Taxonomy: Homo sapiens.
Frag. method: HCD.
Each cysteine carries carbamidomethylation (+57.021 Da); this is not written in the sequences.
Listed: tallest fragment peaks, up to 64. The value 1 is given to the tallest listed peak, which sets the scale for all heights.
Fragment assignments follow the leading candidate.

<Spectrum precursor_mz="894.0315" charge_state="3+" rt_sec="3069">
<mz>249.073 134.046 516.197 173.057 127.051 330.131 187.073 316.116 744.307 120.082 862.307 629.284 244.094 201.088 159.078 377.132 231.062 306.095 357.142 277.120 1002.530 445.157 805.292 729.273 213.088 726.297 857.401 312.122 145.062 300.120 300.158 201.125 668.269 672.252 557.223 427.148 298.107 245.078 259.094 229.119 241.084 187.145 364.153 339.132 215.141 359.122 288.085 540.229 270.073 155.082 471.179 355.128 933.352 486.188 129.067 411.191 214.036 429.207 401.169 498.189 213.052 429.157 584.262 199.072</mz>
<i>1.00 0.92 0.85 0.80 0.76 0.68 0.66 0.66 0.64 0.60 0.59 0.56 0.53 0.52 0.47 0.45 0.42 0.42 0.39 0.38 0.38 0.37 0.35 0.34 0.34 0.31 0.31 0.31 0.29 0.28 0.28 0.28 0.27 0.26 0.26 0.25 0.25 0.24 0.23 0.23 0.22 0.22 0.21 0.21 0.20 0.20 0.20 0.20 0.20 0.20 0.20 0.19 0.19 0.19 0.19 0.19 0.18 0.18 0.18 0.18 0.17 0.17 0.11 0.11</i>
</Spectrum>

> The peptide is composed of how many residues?
28 residues long.

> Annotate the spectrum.
134.046 [y1], 249.073 [y2], 306.095 [y3], 377.132 [y4], 805.292 [y8], 862.307 [y9], 933.352 [y10], 187.073 [b2], 316.116 [b3], 445.157 [b4], 516.197 [b5], 629.284 [b6], 744.307 [b7], 857.401 [b8], 231.062 [y2-H2O], 288.085 [y3-H2O], 359.122 [y4-H2O], 298.107 [b3-H2O], 427.148 [b4-H2O], 498.189 [b5-H2O], 726.297 [b7-H2O], 159.078 [a2], 127.051 [int GS-H2O], 129.067 [int GA], 145.062 [int GS], 155.082 [int GP], 173.057 [int DG], 201.088 [int AE], 201.125 [int LD-CO], 213.088 [int PD], 229.119 [int LD], 241.084 [int EE-H2O], 244.094 [int AGD], 245.078 [int DE], 259.094 [int EE], 277.120 [int FE], 300.120 [int SPD], 300.158 [int ALD], 312.122 [int AEE-H2O], 330.131 [int AEE], 357.142 [int SPDG], 364.153 [int FES], 401.169 [int AEEA], 557.223 [int PSDEAG], 120.082 [Imm-F]

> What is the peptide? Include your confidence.
DAEEALDIFESPDGGGSGAGPSDEAGDD 0.99

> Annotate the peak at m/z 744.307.
What appears at m/z 744.307 is b7, namely the first 7 residues (DAEEALD), charge 1+.

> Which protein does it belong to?
Voltage-gated potassium channel KCNC4 (KCNC4, Q03721), residues 153 to 180.

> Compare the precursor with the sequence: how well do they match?
Expected m/z 894.0266; deviation +5.5 ppm.